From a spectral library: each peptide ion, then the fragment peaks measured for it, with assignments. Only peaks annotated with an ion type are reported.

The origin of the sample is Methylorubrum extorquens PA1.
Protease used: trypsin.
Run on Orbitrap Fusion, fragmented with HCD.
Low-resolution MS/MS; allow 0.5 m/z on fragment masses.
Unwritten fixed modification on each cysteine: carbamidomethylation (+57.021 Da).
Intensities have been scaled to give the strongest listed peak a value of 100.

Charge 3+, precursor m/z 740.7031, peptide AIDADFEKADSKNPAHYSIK
- 147.21 14 y(1)
- 157.18 100 a(2)
- 185.14 18 b(2)
- 300.27 14 b(3)
- 573.02 22 y(10)^2
- 679.70 20 y(18)^3
- 703.48 10 b(13)^2
- 794.63 16 y(14)^2
- 815.50 30 y(7)
- 816.56 14 y(7)+i
- 925.79 22 y(16)^2
- 961.25 16 y(17)^2
- 1076.61 9 b(10)
Estimated confidence: 0.99